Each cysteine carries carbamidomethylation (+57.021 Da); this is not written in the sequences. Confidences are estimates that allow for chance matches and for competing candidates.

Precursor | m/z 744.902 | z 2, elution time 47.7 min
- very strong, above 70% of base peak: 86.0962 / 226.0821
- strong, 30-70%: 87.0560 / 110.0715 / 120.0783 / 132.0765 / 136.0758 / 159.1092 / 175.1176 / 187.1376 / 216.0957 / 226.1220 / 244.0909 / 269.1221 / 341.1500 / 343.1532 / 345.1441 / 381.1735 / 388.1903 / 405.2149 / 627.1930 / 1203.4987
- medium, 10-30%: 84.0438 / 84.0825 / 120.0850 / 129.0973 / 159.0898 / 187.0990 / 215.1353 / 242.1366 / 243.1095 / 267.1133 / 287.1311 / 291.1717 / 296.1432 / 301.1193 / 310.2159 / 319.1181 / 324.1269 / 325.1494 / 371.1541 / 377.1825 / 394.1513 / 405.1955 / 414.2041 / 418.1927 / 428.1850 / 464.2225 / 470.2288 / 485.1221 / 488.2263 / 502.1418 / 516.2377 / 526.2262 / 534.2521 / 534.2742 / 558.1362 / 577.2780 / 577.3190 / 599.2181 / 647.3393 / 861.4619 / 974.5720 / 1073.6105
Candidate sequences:
  ATNEVLTILENGSK, probability 99%
Chemical formula: C63H109N17O24
Calculated mass: 1487.7831 Da
Bonds covered: 7 of 13
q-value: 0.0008
Neutral mass: 1487.789 Da
Residues whose order the peaks leave open: A1-N3, V5-L6, T7-I8, G12-K14
Peaks accounted for:
ion	m/z
L/I immonium	86.0962
b3-H2O+	269.1221
y4-NH3+	388.1903
y4+	405.2149
N immonium	87.0560
E-H2O immonium	84.0438
y5-H2O+	516.2377
y10+	1073.6105
y5+	534.2521
y6+	647.3393
y3+	291.1717
b3+	287.1311
y8+	861.4619

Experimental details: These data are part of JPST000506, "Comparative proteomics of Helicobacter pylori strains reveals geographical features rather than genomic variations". Experimental condition: organism: Helicobacter pylori. Proteolysis: trypsin.